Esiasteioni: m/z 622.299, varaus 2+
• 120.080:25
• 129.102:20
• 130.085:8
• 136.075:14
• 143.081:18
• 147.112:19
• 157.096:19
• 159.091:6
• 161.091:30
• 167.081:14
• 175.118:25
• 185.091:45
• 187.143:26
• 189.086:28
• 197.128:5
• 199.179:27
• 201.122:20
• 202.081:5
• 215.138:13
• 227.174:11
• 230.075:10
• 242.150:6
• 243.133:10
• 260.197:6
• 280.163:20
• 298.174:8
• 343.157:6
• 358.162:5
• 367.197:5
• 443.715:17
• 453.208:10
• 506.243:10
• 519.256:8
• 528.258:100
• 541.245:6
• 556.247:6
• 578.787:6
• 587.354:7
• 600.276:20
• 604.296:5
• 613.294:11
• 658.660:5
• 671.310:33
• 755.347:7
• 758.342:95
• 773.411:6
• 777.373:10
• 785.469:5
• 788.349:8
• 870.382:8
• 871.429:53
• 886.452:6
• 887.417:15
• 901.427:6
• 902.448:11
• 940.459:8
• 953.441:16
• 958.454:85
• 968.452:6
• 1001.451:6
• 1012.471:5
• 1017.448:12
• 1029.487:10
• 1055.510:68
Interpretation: STPSLSAFYDR 0.99
Calculated monoisotopic mass: 1242.5881 Da
Share of listed intensity explained: 65%
Bond coverage: 9 of 10
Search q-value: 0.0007
Source protein: Conserved oligomeric Golgi complex subunit 1 (cogc-1, G5EE66)
Location: 766-776
Organism: Caenorhabditis elegans
Neutral mass: 1242.583 Da
Peaks accounted for:
immonium F 120.080
immonium Y 136.075
internal PS-28 157.096
a(2) 161.091
internal PS-18 167.081
y(1) 175.118
internal PS 185.091
b(2) 189.086
internal SL 201.122
internal PSL-18 280.163
internal PSL 298.174
y(3) 453.208
y(9)-18(2+) 519.256
y(9)(2+) 528.258
y(10)(2+) 578.787
y(4) 600.276
precursor-18(2+) 613.294
y(5) 671.310
y(6) 758.342
y(7) 871.429
y(8)-18 940.459
y(8) 958.454
y(9) 1055.510

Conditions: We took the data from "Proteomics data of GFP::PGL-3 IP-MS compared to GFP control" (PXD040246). In terms of species, the sample is from Caenorhabditis elegans. Sample details: material: embryos; treatment: heat stress (26 °C); extract: GFP-Trap immunoprecipitation. Digestion was done with trypsin. Acquisition: HCD on Orbitrap Exploris 480.